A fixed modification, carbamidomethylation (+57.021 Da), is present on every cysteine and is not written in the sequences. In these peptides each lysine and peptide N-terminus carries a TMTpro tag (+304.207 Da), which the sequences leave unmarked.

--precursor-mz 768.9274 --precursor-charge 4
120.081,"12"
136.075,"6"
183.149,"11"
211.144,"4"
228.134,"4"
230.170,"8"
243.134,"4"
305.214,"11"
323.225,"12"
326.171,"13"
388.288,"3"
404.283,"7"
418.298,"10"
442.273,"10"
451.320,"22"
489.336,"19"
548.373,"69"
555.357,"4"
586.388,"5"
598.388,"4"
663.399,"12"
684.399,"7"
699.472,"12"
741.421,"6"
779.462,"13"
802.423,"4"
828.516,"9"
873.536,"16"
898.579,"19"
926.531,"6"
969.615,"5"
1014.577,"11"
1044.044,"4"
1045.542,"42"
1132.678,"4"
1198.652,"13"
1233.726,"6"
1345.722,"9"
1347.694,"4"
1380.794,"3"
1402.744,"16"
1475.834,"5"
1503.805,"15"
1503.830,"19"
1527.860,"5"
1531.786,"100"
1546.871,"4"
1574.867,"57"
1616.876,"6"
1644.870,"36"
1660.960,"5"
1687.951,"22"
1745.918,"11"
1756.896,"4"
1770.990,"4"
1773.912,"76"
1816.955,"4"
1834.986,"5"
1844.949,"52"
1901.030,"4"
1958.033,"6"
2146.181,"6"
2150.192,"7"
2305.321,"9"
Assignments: F immonium = 120.081, Y immonium = 136.075, internal LP-CO = 183.149, internal LP = 211.144, internal EI = 243.134, cleaved tag = 305.214, internal PID = 326.171, b1 = 418.298, y1 = 451.320, y2 = 548.373, y3 = 663.399, y5 = 873.536, b15^2 = 1044.044, b7 = 1198.652, b8 = 1345.722, b9 = 1402.744, b10 = 1531.786, a11 = 1616.876, b11 = 1644.870, a12 = 1745.918, b12-NH3 = 1756.896, b12 = 1773.912, a13 = 1816.955, b13 = 1844.949, b14 = 1958.033
Assignment: IREYFGQFGEIEAIELPIDPK [secure]
Modifications: only the fixed ones | Elemental formula: C131[13C]14H224N28[15N]4O40 | Error: -0.8 ppm | Backbone bonds with an ion: 14 of 20 | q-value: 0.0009 | Species: Mus musculus | Neutral mass: 3071.680 Da | Order not shown by the fragments: R2-Q7, P17-I18
Further peaks fit a co-eluting peptide: VFLDFFTYAPPKPR/3 at m/z 769.44, with b4 = 779.462, y5 = 898.579, b5 = 926.531, y6 = 969.615, y7 = 1132.678, y8 = 1233.726, y9 = 1380.794, y10 = 1527.860

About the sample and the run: The sample was sourced from Mus musculus. Digestion protease: trypsin. Acquisition instrument: Orbitrap Fusion Lumos.